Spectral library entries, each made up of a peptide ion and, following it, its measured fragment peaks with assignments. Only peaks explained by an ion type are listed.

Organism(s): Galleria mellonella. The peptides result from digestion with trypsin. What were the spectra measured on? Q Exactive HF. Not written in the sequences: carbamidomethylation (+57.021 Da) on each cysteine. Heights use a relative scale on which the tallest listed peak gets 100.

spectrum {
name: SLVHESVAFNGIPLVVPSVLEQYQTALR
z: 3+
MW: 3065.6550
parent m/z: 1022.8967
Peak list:
201.124: 2.2 b2
211.145: 26.6 internal-IP
266.150: 3.8 internal-VPS-H2O
284.161: 5.2 internal-VPS
310.213: 31.4 internal-PLV
397.247: 2.3 internal-PSVL
409.282: 8.6 internal-PLVV
437.254: 3.3 b4
460.290: 4.2 y4
566.293: 6.9 b5
571.286: 12.3 b11^2+
588.349: 4.2 y5
635.314: 2.9 b6-H2O
653.327: 6.0 b6
676.359: 2.3 b13^2+
702.880: 8.7 y12^2+
734.386: 9.2 b7-H2O
751.412: 5.0 y6
752.403: 11.2 b7
823.433: 15.7 b8
879.469: 9.4 y7
952.501: 2.1 b9-H2O
970.502: 9.7 b9
971.514: 10.3 b9 13C
1008.513: 13.3 y8
1084.545: 5.7 b10
1121.598: 15.2 y9
1141.567: 33.6 b11
1226.656: 8.9 a12
1237.626: 3.7 b12-NH3
1254.651: 41.1 b12
1307.705: 6.9 y11
1386.743: 3.3 y12-H2O
1387.734: 5.2 y12-NH3
1404.753: 100.0 y12
1503.823: 17.0 y13
1563.854: 2.4 b15
1602.889: 6.1 y14
1662.935: 3.2 b16
1813.031: 19.4 y16
}
Conf.: 0.99

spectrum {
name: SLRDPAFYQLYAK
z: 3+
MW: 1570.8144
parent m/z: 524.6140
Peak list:
201.124: 13.0 b2
218.151: 24.6 y2
236.630: 14.1 b4^2+
285.156: 8.9 b5^2+
357.227: 9.0 b3
381.214: 33.8 y3
405.215: 20.2 internal-YQL
439.198: 9.7 internal-FYQ
472.252: 38.4 b4
494.299: 34.3 y4
569.306: 20.3 b5
605.334: 26.6 y5-NH3
612.348: 45.8 a6
622.358: 28.2 y5
640.342: 100.0 b6
759.416: 35.7 a7
785.420: 37.6 y6
787.410: 59.7 b7
932.490: 16.2 y7
}
Conf.: 0.99

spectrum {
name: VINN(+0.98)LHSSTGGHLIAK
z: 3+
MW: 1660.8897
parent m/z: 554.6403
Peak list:
201.124: 31.0 y2-NH3
213.160: 54.2 b2
218.151: 65.1 y2
331.235: 39.7 y3
545.791: 29.9 y11-NH3^2+
610.842: 35.1 y12^2+
611.345: 38.6 y12^2+ 13C
668.355: 26.0 y13^2+
668.857: 32.6 y13^2+ 13C
695.423: 20.6 y7
716.370: 34.4 y14-H2O^2+
716.869: 41.5 y14-NH3^2+
725.378: 87.8 y14^2+
796.473: 29.7 y8
883.503: 50.3 y9
970.538: 100.0 y10
1107.599: 50.1 y11
}
Conf.: 0.85
Alternative assignments: VIN(+0.98)NLHSSTGGHLIAK: 0.10